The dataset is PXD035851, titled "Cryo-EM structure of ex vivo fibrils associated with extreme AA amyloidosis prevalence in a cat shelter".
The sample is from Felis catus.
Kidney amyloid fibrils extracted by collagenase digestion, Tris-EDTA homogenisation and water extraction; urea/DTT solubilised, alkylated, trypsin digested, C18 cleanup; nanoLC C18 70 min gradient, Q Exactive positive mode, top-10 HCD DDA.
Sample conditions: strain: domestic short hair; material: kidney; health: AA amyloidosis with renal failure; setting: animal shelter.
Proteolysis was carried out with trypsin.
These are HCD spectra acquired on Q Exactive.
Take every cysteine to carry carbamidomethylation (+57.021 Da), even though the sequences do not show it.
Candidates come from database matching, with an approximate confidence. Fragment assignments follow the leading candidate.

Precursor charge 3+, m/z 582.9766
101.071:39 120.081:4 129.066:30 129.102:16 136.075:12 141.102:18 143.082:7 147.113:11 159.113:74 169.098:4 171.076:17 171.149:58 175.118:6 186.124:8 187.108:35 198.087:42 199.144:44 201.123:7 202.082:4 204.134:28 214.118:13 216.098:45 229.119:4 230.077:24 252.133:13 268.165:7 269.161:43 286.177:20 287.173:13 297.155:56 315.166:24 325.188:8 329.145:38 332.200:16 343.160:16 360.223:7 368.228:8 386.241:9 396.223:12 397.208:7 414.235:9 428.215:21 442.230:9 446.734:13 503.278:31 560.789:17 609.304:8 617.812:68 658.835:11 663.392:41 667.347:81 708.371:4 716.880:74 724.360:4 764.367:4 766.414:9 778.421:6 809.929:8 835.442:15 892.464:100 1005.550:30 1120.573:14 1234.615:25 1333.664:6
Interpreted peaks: 147.113 -> y1 +K | 204.134 -> y2 +G | 360.223 -> y4 +GV | 663.392 -> y6 +FR | 332.200 -> y6++ | 778.421 -> y7 +D | 835.442 -> y8 +G | 892.464 -> y9 +G | 446.734 -> y9++ | 1005.550 -> y10 +L | 503.278 -> y10++ | 1120.573 -> y11 +D | 560.789 -> y11++ | 1234.615 -> y12 +N | 617.812 -> y12++ | 667.347 -> y13++ +V | 716.880 -> y14++ +V | 766.414 -> y15++ +V | 809.929 -> y16++ +S | 129.066 -> b2 +GA | 216.098 -> b3 +S | 315.166 -> b4 +V | 414.235 -> b5 +V | 129.102 -> y1-H2O | 186.124 -> y2-H2O | 187.108 -> y2-NH3 | 286.177 -> y3-NH3 | 609.304 -> y12-NH3++ | 658.835 -> y13-NH3++ | 708.371 -> y14-NH3++ | 198.087 -> b3-H2O | 297.155 -> b4-H2O | 396.223 -> b5-H2O | 724.360 -> b8-H2O | 101.071 -> a2 | 287.173 -> a4 | 386.241 -> a5 | 171.149 -> int VV-CO | 199.144 -> int VV | 201.123 -> int DL-CO | 202.082 -> int ND-CO | 214.118 -> int VN | 229.119 -> int DL | 230.077 -> int ND | 329.145 -> int VND | 343.160 -> int NDL | 428.215 -> int VVND | 442.230 -> int VNDL | 120.081 -> imm. F
Likeliest peptide: GASVVVNDLGGDFRGVGK
ID confidence: secure, 99%
PTMs: none
Calculated mass: 1745.9060 Da
Source protein: Ketoreductase domain-containing protein (HSD17B4, A0ABI7YHU8)
Neutral mass: 1745.908 Da
Stretches of unproven order: G1-A2, F13-R14, G15-V16